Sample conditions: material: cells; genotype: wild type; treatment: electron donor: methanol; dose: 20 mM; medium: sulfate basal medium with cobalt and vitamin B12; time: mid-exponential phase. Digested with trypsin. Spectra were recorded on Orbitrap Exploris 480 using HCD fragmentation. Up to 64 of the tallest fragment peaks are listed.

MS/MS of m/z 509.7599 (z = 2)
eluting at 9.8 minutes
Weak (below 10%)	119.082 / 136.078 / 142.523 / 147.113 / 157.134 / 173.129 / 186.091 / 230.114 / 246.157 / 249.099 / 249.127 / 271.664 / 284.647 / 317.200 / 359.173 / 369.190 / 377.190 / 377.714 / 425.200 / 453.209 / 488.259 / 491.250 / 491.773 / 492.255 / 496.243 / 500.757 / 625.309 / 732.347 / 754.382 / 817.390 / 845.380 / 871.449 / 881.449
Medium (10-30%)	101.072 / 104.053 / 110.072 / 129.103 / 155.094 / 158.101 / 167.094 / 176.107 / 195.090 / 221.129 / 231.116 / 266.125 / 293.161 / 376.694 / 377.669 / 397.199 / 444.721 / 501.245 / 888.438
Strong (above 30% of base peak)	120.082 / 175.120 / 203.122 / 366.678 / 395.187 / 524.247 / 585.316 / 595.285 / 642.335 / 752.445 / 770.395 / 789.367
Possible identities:
- FTQGPGNAAR	high
PTMs: none | Error: +5.9 ppm | Explained intensity: 37% | Backbone bonds with an ion: 8 of 9 | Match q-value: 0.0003 | Protein match: histidine kinase (C3Y92_01945, A0A4P6HLW8) | Observed mass: 1017.505 Da | Stretches of unproven order: G6-N7
Annotated peaks:
101.072  imm(Q)
120.082  imm(F)
175.120  y1
221.129  a2
231.116  b2-H2O
246.157  y2
249.127  b2
284.647  y6-NH3^2+
293.161  y6^2+
317.200  y3
359.173  b3-H2O
377.190  y8-NH3^2+
488.259  y5
500.757  p-H2O^2+
501.245  p-NH3^2+
585.316  y6
625.309  y7-NH3
642.335  y7
770.395  y8
871.449  y9
Likely interfering peptide: MVGHAAYDR (2+), giving b4 425.200, y3 453.209, y4 524.247, y5 595.285, y6 732.347, y7 789.367, y8 888.438